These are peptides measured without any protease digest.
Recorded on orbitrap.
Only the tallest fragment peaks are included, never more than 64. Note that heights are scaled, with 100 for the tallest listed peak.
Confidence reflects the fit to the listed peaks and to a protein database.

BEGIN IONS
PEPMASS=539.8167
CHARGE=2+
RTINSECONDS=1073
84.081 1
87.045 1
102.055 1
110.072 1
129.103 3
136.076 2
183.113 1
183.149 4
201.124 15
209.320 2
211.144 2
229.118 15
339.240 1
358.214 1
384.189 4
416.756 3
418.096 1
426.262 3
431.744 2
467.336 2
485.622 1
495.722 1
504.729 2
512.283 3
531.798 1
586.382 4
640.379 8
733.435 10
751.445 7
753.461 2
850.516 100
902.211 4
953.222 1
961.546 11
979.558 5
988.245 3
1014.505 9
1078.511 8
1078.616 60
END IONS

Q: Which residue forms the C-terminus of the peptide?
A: V, that is, valine.

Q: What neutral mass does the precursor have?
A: 1077.619 Da, where the mass equals 2 times (m/z − 1.00728).

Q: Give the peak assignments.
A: 384.189 -> y3, 512.283 -> y4, 640.379 -> y5, 753.461 -> y6, 850.516 -> y7, 979.558 -> y8, 229.118 -> b2, 416.756 -> b7 2+, 961.546 -> b8, 201.124 -> a2, 183.149 -> internal-PI-CO, 211.144 -> internal-PI, 339.240 -> internal-PIK, 467.336 -> internal-PIKK, 733.435 -> internal-PIKKHE, 84.081 -> imm(K-NH3), 102.055 -> imm(E), 110.072 -> imm(H)

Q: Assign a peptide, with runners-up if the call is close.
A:
1. VEPIKKHEV (confident, 99%)

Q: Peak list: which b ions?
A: b2, b7 and b8.